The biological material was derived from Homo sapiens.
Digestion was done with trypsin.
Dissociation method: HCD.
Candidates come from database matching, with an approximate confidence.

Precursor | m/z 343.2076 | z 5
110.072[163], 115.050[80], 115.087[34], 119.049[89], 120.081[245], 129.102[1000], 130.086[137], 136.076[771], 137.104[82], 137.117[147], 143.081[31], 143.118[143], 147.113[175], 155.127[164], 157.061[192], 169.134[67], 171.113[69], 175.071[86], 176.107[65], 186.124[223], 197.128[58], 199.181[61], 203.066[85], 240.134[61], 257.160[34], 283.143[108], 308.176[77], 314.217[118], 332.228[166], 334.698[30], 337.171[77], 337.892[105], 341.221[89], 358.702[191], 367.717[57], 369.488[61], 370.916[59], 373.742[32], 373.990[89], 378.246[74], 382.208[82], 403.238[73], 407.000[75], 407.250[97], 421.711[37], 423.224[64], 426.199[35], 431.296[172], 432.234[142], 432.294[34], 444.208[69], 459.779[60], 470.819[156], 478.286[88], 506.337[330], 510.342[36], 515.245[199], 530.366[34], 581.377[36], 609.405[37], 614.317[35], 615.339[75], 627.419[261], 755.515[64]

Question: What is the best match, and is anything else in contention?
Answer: SDEKAAVAGKKPVVGKK
Match confidence: high
Alternatives: none

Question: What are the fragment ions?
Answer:
129.102  y1-H2O+
130.086  y1-NH3+
147.113  y1+
175.071  a2+
203.066  b2+
257.160  int. AGK
314.217  y6++
332.228  y3+
337.892  y10+++
370.916  y11+++
431.296  y4+
444.208  int. DEKA
470.819  y9++
506.337  y10++
530.366  y5+
627.419  y6+
755.515  y7+

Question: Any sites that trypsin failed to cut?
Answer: 3 altogether: after K4, K10 and K16.

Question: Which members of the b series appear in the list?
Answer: b2.